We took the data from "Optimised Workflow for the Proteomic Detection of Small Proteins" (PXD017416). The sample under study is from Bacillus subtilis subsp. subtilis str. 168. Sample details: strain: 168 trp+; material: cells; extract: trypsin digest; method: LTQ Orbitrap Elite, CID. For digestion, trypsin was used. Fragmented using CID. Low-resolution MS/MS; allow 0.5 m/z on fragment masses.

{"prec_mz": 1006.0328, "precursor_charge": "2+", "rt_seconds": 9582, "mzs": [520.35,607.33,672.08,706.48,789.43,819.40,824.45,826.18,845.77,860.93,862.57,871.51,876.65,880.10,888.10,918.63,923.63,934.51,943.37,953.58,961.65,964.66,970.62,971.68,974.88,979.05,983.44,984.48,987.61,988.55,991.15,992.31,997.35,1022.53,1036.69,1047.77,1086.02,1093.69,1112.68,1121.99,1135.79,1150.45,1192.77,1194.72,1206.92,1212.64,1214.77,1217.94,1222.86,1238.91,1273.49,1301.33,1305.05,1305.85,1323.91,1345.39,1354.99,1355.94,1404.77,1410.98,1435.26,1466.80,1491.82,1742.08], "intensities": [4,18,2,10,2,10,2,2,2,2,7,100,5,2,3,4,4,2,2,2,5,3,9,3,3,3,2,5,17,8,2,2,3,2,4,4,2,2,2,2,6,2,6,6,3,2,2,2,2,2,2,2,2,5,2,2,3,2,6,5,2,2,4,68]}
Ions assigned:
| m/z | ion |
|---|---|
| 520.35 | y4 |
| 607.33 | y5 +S |
| 706.48 | y6 +V |
| 819.40 | y7 +L |
| 918.63 | y8 +V |
| 1047.77 | y9 +E |
| 1194.72 | y10 +F |
| 1323.91 | y11 +E |
| 1410.98 | y12 +S |
| 1742.08 | y15 +PSF |
| 871.51 | y15++ |
| 964.66 | b8 |
| 1093.69 | b9 +E |
| 1192.77 | b10 +V |
| 1404.77 | b12 +LV |
| 1491.82 | b13 +S |
| 789.43 | a7 |
Sequence: (+57.02)-IVPSFSEFEVLVSMLTR [likely, 75%]
Neutral mass: 2010.051 Da